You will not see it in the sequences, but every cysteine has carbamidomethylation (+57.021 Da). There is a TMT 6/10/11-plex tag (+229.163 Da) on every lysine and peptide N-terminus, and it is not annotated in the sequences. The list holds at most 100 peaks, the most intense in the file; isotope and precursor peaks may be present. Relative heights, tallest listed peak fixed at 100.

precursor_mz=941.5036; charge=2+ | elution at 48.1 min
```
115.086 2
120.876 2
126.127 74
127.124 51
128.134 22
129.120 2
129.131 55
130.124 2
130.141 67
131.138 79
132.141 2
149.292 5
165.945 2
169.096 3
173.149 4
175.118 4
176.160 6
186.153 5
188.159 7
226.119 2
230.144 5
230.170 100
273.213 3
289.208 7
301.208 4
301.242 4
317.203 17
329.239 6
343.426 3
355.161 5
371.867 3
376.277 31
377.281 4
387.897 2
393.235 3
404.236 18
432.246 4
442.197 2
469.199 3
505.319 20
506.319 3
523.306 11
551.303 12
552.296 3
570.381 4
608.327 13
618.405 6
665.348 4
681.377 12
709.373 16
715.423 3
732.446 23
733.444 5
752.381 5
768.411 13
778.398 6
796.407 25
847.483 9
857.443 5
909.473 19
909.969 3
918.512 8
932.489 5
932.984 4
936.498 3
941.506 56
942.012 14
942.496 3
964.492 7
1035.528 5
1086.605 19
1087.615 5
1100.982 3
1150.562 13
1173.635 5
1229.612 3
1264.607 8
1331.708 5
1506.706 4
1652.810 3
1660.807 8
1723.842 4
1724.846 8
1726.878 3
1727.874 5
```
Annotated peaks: reporter ion 126.127; reporter ion 127.124; reporter ion 128.134; reporter ion 129.131; reporter ion 130.141; reporter ion 131.138; reporter ion 13C 132.141; internal PA 169.096; cleaved tag 230.170; a1 289.208; b1 317.203; internal PAAD 355.161; y1 376.277; y1 13C 377.281; b2 404.236; y2 505.319; y2 13C 506.319; a3 523.306; b3 551.303; b4 608.327; y3 618.405; a5 681.377; b5 709.373; y4-NH3 715.423; y4 732.446; y4 13C 733.444; a6 768.411; b6-H2O 778.398; b6 796.407; y5 847.483; y6 918.512; p-H2O++ 932.489; p-H2O++ 13C 932.984; a8 936.498; p++ 941.506; p++ 13C 942.012; b8 964.492; b9 1035.528; y8 1086.605; y8 13C 1087.615; b10 1150.562; y9 1173.635; b11 1264.607; y11 1331.708
Interpretation: SSFGTSPAADNIEK - high
Modified residues: only the fixed ones
Formula: C76[13C]8H134N18[15N]2O28
Precursor error: +2.2 ppm
Matched intensity: 83%
Backbone bonds with an ion: 12 of 13
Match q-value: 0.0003
Protein: OCIA domain-containing protein 1 (Ociad1, Q9CRD0)
Location: 142-155
Neutral mass: 1880.993 Da
Peptide ends: one end was not made by the enzyme

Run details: Species in the dataset: Homo sapiens and Mus musculus. Sample details: method: TMT isobaric labelling, high pH reversed-phase fractionation, nanoLC-MS/MS DDA; fraction: fraction 10. The peptides come from proteins digested with trypsin. Fragmentation was done with HCD.